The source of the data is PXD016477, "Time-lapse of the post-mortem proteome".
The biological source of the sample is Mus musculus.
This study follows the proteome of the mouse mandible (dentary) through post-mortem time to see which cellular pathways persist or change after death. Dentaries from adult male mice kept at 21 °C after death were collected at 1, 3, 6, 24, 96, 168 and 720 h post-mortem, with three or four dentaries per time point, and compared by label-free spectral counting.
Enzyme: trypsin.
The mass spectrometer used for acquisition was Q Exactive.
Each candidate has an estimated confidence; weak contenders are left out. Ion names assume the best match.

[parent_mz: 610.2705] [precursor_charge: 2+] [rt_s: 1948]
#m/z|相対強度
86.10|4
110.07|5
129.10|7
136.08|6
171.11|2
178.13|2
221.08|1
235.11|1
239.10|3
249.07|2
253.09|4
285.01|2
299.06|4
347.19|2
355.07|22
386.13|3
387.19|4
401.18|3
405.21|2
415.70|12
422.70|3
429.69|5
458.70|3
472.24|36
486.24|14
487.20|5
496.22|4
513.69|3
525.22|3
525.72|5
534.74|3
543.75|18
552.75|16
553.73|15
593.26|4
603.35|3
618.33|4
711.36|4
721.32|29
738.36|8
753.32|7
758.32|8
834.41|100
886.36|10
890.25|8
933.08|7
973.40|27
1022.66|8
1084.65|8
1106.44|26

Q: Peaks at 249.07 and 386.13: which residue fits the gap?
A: With a residue mass of 137.06, histidine (H) matches the gap of 137.06.

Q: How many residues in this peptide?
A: 10 amino acid residues.

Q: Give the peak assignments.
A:
m/z 249.07: y(2)+ +DD
m/z 386.13: y(3)+ +H
m/z 886.36: y(7)+
m/z 525.22: y(8)++ +Y
m/z 1106.44: y(9)+ +G
m/z 553.73: y(9)++
m/z 171.11: b(2)+ +LG
m/z 618.33: b(5)+ +YQR
m/z 834.41: b(7)+ +TD
m/z 486.24: b(8)++ +H
m/z 543.75: b(9)++ +D
m/z 534.74: b(9)-H2O++
m/z 253.09: internal DH
m/z 86.10: imm L/I
m/z 110.07: imm H
m/z 136.08: imm Y

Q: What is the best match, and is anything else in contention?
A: LGYQRTDHDD
Conf.: 99%

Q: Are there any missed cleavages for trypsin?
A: Count: 1. Location: after R5.

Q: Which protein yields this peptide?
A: Cartilage intermediate layer protein 2 (Cilp2, D3Z7H8), residues 848 to 857.